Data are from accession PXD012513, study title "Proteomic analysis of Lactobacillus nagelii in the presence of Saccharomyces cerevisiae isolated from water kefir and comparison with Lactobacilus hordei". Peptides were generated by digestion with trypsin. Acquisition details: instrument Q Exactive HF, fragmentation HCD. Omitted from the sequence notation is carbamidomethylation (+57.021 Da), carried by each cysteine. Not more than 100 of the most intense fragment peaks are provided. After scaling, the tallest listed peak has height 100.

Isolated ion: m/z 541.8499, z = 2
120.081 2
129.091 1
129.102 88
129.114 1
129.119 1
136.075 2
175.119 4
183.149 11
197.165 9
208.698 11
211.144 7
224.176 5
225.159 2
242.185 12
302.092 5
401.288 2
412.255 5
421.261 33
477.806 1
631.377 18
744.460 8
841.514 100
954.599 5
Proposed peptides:
1. KIPLTELIR (99%)
Mods: none | Elemental formula: C50H91N13O13 | Cleavages seen: 6 of 8 | Neutral mass: 1081.685 Da | Residues whose order the peaks leave open: T5-E6
Ion assignments: 129.114: imm(R); 175.119: y1; 183.149: IP-CO internal; 211.144: IP internal; 224.176: b2-H2O; 225.159: b2-NH3; 242.185: b2; 401.288: y3; 412.255: y7-H2O 2+; 421.261: y7 2+; 477.806: y8 2+; 631.377: y5; 744.460: y6; 841.514: y7; 954.599: y8